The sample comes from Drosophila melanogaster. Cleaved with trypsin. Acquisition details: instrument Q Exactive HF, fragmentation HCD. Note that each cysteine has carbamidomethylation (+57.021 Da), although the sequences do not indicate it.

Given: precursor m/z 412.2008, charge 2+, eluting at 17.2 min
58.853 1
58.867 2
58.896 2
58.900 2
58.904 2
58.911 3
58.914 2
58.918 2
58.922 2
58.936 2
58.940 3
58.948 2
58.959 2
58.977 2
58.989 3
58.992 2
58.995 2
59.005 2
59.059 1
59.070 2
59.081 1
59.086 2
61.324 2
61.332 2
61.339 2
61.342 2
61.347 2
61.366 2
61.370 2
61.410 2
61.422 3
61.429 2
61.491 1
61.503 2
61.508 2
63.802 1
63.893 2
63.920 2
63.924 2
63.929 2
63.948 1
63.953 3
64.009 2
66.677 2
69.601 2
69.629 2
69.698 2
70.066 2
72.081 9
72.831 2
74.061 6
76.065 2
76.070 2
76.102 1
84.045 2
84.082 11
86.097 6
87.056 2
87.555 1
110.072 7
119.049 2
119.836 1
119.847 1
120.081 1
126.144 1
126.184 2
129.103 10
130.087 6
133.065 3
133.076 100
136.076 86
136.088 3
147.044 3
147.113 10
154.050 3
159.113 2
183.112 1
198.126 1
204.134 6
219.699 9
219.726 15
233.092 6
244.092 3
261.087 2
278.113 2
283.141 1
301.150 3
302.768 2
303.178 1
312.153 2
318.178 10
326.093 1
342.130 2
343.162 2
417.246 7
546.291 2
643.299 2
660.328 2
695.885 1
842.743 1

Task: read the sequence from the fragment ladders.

The neutral mass is 822.387 Da for the 2+ precursor at m/z 412.2008.

The y ions, taken from the C-terminus, build up from water plus a proton (19.018):
y1 147.113: +128.095 = K
y2 204.134: +57.021 = G
y3 318.178: +114.044 = N
y4 417.246: +99.068 = V
y5 546.291: +129.045 = E
y6 660.328: +114.037 = N
The last y ion falls 163.07 short of MH+, which corresponds to Y

matched_peptide = YNEVNGK; calculated_mass = 822.387 Da.

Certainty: 99%
Peak assignments: immonium V (72.081); immonium E-H2O (84.045); immonium K-NH3 (84.082); immonium N (87.056); y(1)-H2O (129.103); y(1)-NH3 (130.087); immonium Y (136.076); y(1) (147.113); y(2) (204.134); b(2)-NH3 (261.087); b(2) (278.113); y(3)-NH3 (301.150); y(3) (318.178); NEV internal (343.162); y(4) (417.246); y(5) (546.291); y(6)-NH3 (643.299); y(6) (660.328)